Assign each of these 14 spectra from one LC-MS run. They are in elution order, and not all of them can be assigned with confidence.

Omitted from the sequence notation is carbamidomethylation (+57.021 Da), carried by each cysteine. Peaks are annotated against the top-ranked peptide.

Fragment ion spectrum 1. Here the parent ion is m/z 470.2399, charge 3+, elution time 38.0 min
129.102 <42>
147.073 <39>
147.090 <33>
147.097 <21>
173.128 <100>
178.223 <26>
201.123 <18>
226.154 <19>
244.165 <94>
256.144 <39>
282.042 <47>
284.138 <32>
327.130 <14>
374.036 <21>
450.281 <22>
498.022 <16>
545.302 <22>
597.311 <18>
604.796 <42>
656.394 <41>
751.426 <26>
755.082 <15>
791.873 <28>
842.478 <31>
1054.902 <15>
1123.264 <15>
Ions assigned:
450.28 y3
751.43 y6
604.80 y10++
201.12 b2
129.10 y1-H2O
173.13 a2
327.13 PDN internal
Peptide candidates:
1. TVPDNMGMLFRK	0.65
Measured neutral mass: 1407.698 Da

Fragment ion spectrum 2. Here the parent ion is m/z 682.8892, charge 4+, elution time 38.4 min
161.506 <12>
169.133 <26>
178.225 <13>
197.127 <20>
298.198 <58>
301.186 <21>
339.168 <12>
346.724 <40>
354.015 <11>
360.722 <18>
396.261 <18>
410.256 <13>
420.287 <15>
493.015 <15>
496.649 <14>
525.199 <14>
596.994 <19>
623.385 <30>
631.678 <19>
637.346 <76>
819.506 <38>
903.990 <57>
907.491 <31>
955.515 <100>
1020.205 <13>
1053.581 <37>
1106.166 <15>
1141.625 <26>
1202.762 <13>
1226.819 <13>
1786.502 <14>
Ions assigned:
301.19 y3
1141.63 y11
955.52 y19++
637.35 y19+++
1053.58 y21++
623.39 b6
360.72 b7++
819.51 b8
410.26 b8++
169.13 PV-CO internal
197.13 PV internal
Peptide candidates:
1. IGKQPVPVPSGVDVTINGQNLSVKGPK	0.60
Measured neutral mass: 2727.528 Da

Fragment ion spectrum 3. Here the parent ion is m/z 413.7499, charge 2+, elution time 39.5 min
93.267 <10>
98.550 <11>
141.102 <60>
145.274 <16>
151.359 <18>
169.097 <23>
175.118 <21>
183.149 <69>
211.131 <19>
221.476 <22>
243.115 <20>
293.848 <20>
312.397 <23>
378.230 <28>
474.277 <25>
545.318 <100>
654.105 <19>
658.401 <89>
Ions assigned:
175.12 y1
474.28 y3
545.32 y4
658.40 y5
378.23 y6++
169.10 b2
141.10 a2
Peptide candidates:
1. APIALWR	0.90
Modified residues: none
Theoretical neutral mass: 825.4861 Da
Measured neutral mass: 825.485 Da

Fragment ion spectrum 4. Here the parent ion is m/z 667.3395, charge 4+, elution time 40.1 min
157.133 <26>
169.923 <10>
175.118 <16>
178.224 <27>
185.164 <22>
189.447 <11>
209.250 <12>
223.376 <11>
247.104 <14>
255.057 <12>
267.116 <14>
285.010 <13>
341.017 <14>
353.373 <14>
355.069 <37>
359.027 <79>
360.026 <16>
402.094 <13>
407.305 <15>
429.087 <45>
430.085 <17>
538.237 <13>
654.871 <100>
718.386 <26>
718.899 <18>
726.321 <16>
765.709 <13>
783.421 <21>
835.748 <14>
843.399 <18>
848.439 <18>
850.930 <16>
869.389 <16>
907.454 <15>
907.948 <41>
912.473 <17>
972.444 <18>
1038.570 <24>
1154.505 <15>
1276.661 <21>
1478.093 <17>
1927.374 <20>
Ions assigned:
175.12 y1
654.87 y13++
718.90 y14++
783.42 y15++
972.44 b9
1038.57 y10-NH3
Peptide candidates:
1. DRGWAASVEEEQPGVASIAAPVRDR	0.90
Modified residues: none
Theoretical neutral mass: 2665.3208 Da
Measured neutral mass: 2665.329 Da

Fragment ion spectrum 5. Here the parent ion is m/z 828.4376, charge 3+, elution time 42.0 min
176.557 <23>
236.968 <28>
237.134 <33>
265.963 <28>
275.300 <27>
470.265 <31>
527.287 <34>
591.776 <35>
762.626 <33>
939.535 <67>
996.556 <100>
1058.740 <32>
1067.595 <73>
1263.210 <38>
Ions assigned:
939.54 y8
470.27 y8++
996.56 y9
1067.60 y10
Peptide candidates:
1. QAGKSEQVAVVGFDAGPNQIQALR	0.60
Measured neutral mass: 2482.291 Da

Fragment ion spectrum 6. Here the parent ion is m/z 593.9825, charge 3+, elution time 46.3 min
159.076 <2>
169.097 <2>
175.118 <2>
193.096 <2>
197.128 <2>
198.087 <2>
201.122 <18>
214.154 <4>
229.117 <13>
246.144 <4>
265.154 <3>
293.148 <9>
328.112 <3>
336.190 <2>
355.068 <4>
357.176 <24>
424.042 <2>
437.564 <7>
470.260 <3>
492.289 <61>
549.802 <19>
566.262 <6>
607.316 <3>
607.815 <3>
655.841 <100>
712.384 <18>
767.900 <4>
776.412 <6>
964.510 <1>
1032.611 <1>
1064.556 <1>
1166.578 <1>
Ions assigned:
175.12 y1
492.29 y10++
549.80 y11++
607.32 y12++
655.84 y13++
712.38 y14++
776.41 y15++
229.12 b2
357.18 b3
470.26 b4
767.90 y15-NH3++
201.12 a2
159.08 AS internal
169.10 PA internal
328.11 PDD internal
607.82 y12++ iso1
Peptide candidates:
1. DLQIPDDPASAIAAARR	0.90
Modified residues: none
Theoretical neutral mass: 1778.9275 Da
Measured neutral mass: 1778.926 Da

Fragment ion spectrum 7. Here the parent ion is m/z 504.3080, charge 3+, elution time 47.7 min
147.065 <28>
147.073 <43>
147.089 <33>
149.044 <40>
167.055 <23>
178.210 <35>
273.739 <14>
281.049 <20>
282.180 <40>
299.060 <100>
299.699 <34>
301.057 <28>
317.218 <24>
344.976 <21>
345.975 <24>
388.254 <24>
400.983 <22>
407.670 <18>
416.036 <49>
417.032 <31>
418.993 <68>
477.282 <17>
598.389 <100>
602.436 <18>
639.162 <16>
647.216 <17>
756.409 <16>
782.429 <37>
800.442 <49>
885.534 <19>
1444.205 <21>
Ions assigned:
317.22 y3
388.25 y4
598.39 y6
299.70 y6++
800.44 b7
782.43 b7-H2O
282.18 PIA internal
Peptide candidates:
1. VLRGWSTLPIALGK	0.90
Modified residues: none
Theoretical neutral mass: 1509.9031 Da
Measured neutral mass: 1509.902 Da

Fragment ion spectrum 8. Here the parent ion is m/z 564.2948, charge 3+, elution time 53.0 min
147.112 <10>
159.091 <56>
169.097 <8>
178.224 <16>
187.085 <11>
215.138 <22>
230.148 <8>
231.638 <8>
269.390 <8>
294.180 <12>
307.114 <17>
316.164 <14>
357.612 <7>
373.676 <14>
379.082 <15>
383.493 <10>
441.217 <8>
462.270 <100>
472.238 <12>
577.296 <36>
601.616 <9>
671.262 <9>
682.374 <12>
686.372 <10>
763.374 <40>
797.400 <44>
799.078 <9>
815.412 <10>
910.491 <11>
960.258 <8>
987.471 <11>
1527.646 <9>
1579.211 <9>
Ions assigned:
147.11 y1
294.18 y2
462.27 y4
231.64 y4++
577.30 y5
763.37 y6
815.41 b7
373.68 y6-NH3++
682.37 b6-H2O
797.40 b7-H2O
910.49 b8-H2O
215.14 a2
169.10 PA internal
230.15 TK internal
316.16 PAF internal
472.24 KIDD internal
159.09 imm(W)
Peptide candidates:
1. EITKIDDLWDPAFK	0.90
Modified residues: none
Theoretical neutral mass: 1689.8614 Da
Measured neutral mass: 1689.863 Da

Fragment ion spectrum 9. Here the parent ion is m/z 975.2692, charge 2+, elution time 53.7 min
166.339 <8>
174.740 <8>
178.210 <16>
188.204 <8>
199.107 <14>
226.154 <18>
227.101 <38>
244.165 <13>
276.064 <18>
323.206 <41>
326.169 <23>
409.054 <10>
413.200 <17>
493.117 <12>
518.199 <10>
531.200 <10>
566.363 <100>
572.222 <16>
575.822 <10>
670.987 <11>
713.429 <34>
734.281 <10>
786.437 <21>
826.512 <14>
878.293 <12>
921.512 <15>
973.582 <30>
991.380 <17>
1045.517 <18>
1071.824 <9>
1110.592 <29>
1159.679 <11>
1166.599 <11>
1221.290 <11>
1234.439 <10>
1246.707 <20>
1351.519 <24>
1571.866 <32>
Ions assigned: nothing assigned
Peptide candidates: no peptide assigned
Measured neutral mass: 1948.524 Da
Some peaks fit a peptide that may have been co-isolated: DCGCKPCICTVPEVSSVFIFPPKPK, 3+, precursor 974.80. Ions: y2 244.17, b2 276.06, b4 493.12, y5 566.36, y6 713.43, b7 878.29, y8 973.58, b8 991.38, b11 1351.52

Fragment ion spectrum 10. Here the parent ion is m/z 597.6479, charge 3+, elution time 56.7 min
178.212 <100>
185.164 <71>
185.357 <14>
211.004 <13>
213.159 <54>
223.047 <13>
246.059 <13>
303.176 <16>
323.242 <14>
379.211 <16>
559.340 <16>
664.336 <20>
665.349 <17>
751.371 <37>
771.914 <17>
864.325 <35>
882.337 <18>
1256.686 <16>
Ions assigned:
303.18 y2
664.34 y5
751.37 y6
Peptide candidates:
1. IAAVLDDGTALSFVDQR	0.60
Measured neutral mass: 1789.922 Da

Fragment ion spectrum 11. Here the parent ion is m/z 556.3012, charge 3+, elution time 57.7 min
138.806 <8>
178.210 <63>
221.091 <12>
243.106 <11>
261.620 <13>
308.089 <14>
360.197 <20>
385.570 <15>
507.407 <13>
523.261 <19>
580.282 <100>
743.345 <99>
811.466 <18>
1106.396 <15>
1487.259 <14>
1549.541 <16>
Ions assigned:
360.20 y4
523.26 y5
580.28 y6
743.35 y7
811.47 b9
221.09 YG internal
243.11 GGQ internal
Peptide candidates:
1. LTGGQLAGLLYGYGGAR	0.90
Modified residues: none
Theoretical neutral mass: 1665.8839 Da
Measured neutral mass: 1665.882 Da

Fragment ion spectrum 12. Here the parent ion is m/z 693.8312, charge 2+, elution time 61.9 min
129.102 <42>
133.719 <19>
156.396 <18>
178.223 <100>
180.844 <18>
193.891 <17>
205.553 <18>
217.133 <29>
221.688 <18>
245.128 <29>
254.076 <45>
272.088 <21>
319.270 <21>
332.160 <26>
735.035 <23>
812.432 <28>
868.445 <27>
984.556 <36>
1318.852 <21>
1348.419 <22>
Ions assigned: nothing assigned
Peptide candidates: not identified
Measured neutral mass: 1385.648 Da

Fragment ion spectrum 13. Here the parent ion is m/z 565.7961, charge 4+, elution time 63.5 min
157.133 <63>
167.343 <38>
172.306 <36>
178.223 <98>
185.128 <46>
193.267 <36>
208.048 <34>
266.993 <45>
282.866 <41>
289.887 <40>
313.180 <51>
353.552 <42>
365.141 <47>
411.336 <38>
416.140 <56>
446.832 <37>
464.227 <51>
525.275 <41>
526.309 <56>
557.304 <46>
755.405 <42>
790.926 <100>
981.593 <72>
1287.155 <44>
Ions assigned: nothing assigned
Peptide candidates: unknown
Measured neutral mass: 2259.155 Da

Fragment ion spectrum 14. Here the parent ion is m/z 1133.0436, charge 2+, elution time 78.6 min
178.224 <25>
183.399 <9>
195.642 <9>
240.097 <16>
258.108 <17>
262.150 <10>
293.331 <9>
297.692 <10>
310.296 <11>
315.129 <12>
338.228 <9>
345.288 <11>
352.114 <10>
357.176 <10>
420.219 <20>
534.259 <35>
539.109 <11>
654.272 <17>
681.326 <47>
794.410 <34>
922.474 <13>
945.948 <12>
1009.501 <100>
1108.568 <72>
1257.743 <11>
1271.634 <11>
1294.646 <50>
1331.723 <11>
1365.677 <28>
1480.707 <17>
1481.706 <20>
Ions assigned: nothing assigned
Peptide candidates: unknown
Measured neutral mass: 2264.073 Da

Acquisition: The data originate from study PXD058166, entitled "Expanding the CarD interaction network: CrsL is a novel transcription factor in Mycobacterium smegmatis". Sample species: Mycolicibacterium smegmatis. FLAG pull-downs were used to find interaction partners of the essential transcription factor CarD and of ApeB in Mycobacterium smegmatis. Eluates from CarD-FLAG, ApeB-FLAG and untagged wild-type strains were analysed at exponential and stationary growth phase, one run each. Experimental condition: material: cells; genotype: wild type (untagged); time: stationary phase (24 h); medium: Middlebrook 7H9 with 0.2% glycerol and 0.05% Tween 80; extract: anti-FLAG immunoprecipitation eluate. Proteolysis was carried out with trypsin. Which instrument and fragmentation? Orbitrap Fusion Lumos and HCD.